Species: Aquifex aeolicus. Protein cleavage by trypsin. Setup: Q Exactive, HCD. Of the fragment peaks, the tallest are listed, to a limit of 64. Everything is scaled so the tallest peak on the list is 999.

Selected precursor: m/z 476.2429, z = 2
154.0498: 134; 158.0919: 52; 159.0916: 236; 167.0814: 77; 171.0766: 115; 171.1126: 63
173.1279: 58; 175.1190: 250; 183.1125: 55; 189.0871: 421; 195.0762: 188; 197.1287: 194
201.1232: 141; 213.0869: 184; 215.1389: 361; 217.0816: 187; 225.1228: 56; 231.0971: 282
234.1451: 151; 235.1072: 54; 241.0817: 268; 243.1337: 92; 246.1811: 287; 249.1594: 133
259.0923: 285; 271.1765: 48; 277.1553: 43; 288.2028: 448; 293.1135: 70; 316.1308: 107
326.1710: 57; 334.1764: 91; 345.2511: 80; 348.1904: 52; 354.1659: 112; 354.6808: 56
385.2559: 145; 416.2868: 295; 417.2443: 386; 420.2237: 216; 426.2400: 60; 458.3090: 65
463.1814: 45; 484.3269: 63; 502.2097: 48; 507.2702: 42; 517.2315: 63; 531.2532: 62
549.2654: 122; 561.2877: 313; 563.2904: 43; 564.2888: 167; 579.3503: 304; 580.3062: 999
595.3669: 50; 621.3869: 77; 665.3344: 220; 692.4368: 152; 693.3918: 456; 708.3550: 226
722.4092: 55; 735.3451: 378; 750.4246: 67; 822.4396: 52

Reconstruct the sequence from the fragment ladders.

Given a precursor m/z of 476.2429 and a charge of 2+, the neutral mass equals 950.471 Da.

y-ion ladder, read starting at the C-terminus, from H2O plus a proton (19.018):
y1 175.1190: +156.1012 = R
y2 288.2028: +113.0838 = L/I
y3 417.2443: +129.0415 = E
y4 580.3062: +163.0619 = Y
y5 693.3918: +113.0856 = L/I
y6 822.4396: +129.0478 = E
From: last y ion; to: whole peptide (MH+); difference: 129.04 = E

With a calculated mass of 950.471 Da, EEIYELR is the matched peptide. The masses do not tell L from I, so that choice is not read from the ladders.

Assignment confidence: secure
Peak identities: 158.0919 [y1-17], 175.1190 [y1], 231.0971 [a2], 241.0817 [b2-18], 259.0923 [b2], 271.1765 [y2-17], 288.2028 [y2], 354.1659 [b3-18], 417.2443 [y3], 517.2315 [b4-18], 580.3062 [y4], 693.3918 [y5], 822.4396 [y6]